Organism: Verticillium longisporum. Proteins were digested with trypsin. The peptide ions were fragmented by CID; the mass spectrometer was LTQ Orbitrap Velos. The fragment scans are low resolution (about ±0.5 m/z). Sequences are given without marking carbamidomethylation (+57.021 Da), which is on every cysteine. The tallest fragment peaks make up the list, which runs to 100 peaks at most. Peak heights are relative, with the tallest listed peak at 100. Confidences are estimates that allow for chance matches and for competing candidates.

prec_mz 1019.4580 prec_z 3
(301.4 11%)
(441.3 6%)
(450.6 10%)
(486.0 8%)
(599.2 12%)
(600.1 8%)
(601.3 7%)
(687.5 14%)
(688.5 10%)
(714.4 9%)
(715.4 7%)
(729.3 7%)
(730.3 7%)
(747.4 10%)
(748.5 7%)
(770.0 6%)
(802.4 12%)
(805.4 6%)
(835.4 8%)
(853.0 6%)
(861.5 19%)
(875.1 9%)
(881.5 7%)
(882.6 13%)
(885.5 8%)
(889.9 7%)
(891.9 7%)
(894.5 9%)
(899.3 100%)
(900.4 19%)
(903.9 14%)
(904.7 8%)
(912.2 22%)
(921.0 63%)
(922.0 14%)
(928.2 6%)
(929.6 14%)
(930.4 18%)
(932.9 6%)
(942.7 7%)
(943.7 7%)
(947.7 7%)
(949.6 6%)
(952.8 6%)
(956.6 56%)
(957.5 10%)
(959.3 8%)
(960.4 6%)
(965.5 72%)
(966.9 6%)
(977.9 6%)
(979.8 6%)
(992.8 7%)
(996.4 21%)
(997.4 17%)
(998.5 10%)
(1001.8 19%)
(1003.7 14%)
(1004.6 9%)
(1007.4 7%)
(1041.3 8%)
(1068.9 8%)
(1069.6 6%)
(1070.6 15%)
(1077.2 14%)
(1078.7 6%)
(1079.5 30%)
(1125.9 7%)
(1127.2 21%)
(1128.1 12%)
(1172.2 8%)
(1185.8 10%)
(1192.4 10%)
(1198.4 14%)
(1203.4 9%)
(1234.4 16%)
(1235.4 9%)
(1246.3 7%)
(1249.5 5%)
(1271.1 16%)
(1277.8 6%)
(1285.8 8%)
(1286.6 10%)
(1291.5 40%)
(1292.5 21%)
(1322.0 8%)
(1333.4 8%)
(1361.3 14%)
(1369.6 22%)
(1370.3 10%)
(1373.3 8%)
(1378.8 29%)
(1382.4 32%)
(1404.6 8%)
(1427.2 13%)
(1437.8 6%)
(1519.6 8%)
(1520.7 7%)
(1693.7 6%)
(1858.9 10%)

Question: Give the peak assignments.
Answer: 899.3 (y_9+), 965.5 (b_17++), 921.0 (b_16-H2O++), 956.6 (b_17-H2O++), 1382.4 (y_26-H2O++ or y_26-NH3++), 1079.5 (b_19++), 1378.8 (b_25++), 1369.6 (b_25-H2O++), 1127.2 (y_11+), 900.4 (y_9+ M+1), 861.5 (b_7+), 1271.1 (b_23++), 1070.6 (b_19-H2O++), 929.6 (b_16++), 1077.2 (b_9+), 1198.4 (y_12+), 1427.2 (b_26++), 599.2 (b_5+), 802.4 (y_8+), 1192.4 (b_10+), 1185.8 (b_21++), 714.4 (b_6+), 894.5 (b_15++), 1172.2 (y_22++), 959.3 (b_8-NH3+), 1322.0 (b_24++), 486.0 (b_4+), 1333.4 (y_25-H2O++), 1285.8 (y_24++), 932.9 (y_18++), 960.4 (b_8-NH3+ M+1), 1249.5 (b_11+)

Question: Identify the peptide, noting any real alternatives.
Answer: FQPILDFDTDGCYNTAAIDPDGNTNPGK
Confidence in the match: firm
Alternative assignments: n/a

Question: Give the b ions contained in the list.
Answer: b4, b5, b6, b7, b9, b10, b11, b15, b16, b17, b19, b21, b23, b24, b25 and b26.

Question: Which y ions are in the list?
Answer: y8, y9, y11, y12, y18, y22 and y24.

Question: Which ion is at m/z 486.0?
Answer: The ion b_4+ gives the peak at m/z 486.0; it corresponds to the first 4 residues (FQPI), charge 1+.

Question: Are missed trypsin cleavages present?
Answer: None present.